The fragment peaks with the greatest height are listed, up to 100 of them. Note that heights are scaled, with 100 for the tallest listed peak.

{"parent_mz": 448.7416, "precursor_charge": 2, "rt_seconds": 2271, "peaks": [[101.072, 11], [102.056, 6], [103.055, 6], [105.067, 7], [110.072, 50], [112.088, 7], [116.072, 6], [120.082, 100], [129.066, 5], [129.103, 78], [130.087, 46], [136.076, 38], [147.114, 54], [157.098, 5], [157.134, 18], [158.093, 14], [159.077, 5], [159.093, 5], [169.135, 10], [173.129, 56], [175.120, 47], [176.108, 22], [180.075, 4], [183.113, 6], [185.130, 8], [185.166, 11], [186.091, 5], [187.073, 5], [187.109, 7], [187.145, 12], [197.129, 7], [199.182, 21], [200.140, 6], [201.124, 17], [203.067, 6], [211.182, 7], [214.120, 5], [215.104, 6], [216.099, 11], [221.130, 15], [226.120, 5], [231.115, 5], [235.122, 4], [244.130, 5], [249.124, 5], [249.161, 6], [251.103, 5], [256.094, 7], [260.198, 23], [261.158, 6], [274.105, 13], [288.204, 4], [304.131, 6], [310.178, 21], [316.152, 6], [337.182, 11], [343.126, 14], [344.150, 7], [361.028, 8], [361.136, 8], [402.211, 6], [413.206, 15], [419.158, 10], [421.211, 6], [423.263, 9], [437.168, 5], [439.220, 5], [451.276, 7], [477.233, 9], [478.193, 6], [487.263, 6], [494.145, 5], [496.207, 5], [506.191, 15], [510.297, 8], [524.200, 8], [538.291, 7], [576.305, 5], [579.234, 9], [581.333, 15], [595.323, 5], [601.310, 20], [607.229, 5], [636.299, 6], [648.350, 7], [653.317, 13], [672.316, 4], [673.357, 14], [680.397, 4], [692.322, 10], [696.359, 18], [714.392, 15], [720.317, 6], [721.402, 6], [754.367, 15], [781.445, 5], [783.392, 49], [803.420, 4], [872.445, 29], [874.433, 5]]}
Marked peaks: y1 = 147.114, y2 = 260.198, y3 = 423.263, y4 = 510.297, y5 = 581.333, y6 = 696.359, y7 = 783.392, b2 = 201.124, b3 = 316.152, y1-H2O = 129.103, y1-NH3 = 130.087, b2-H2O = 183.113, a2 = 173.129, SDA-H2O internal = 256.094, SDA internal = 274.105, SDAS internal = 361.136, DASY internal = 437.168, Y immonium = 136.076
Proposed peptide: ISDASYIK
Estimated confidence: confident, 99%
Chemical formula: C40H65N9O14
Calculated mass: 895.4651 Da
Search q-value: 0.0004
Protein: Ion-transporting P-type ATPase (SPF1, Q59Q34)
Residues: 91-98

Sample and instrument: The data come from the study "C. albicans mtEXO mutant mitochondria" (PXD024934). The sample was sourced from Candida albicans. Experimental condition: material: isolated mitochondria; extract: FASP trypsin digest. Digestion enzyme: trypsin. Instrument used: LTQ Orbitrap Elite. Fragmentation used: HCD.